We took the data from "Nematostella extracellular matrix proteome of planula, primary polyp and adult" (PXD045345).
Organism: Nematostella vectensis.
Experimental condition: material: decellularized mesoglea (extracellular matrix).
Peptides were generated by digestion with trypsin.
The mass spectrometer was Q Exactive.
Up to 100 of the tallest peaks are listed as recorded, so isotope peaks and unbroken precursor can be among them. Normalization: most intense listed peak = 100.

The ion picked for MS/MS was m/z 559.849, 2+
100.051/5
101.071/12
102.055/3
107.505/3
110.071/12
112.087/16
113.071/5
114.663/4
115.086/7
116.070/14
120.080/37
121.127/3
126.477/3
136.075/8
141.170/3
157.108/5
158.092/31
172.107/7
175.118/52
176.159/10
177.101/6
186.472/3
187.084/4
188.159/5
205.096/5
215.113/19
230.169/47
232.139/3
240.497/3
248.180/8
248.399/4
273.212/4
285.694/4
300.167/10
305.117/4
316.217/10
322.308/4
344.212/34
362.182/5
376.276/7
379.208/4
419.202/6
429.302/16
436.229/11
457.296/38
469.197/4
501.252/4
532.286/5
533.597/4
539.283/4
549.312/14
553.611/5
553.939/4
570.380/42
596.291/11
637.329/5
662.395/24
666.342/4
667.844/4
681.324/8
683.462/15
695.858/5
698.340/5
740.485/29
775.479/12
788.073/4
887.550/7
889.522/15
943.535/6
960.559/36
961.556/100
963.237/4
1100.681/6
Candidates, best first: {"(+229.16)-NIIIGFGR": "99%"}
Modified residues: a TMT 6/10/11-plex tag on the N-terminus; Elemental formula: C49[13C]4H88N13[15N]O12; Theoretical neutral mass: 1117.6811 Da; Share of listed intensity explained: 55%; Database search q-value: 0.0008; From protein: Propionyl-CoA carboxylase beta chain, mitochondrial (NEMVEDRAFT_v1g188859, A7SED5); Position in protein: 347-354; Stretches of unproven order: none
Annotation: 112.09 = imm. R-NH3; 120.08 = imm. F; 157.11 = y1-H2O; 158.09 = y1-NH3; 175.12 = y1; 177.10 = internal GF-CO; 205.10 = internal GF; 215.11 = y2-NH3; 230.17 = tag ion; 232.14 = y2; 316.22 = a1; 344.21 = b1; 362.18 = y3-NH3; 379.21 = y3; 419.20 = y4-NH3; 429.30 = a2; 436.23 = y4; 457.30 = b2; 532.29 = y5-NH3; 549.31 = y5; 570.38 = b3; 662.40 = y6; 683.46 = b4; 740.49 = b5; 775.48 = y7; 887.55 = b6